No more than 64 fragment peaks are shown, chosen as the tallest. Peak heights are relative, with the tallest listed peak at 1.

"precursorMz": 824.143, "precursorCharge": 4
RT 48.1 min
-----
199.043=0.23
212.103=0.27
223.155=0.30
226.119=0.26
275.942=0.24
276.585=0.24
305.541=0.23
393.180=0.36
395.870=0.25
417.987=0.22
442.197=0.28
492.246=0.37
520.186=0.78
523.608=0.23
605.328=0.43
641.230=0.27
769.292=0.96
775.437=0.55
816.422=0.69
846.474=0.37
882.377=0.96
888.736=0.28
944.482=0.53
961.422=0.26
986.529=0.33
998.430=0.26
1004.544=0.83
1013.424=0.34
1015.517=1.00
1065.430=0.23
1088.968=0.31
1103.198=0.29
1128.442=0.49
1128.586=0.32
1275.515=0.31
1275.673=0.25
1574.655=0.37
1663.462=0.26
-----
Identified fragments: y3+ 393.180, y4+ 492.246, y5+ 605.328, y7+ 775.437, y8+ 846.474, y10+ 1004.544, b5+ 641.230, b6+ 769.292, b7+ 882.377, b8+ 1013.424, b9+ 1128.442, b10+ 1275.515, b13+ 1574.655, b19++ 1088.968, y10-H2O+ 986.529, a2+ 223.155
Leading candidate: HIC[+57.0215]DDQLMDFDALKDSQSGLGTAAVIVMDK
Confidence in the match: 90%
Alternative assignments: n/a
PTMs: carbamidomethylation on C3
Molecular formula: C139H225N37O49S3
Monoisotopic mass: 3292.5414 Da
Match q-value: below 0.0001
Protein's organism: Chaetomium thermophilum

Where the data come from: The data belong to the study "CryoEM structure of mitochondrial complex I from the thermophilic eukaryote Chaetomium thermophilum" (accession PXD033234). Biological source: Thermochaetoides thermophila. Experimental condition: material: purified mitochondrial complex I. Protein cleavage by trypsin. Acquired on Orbitrap Fusion Lumos with HCD.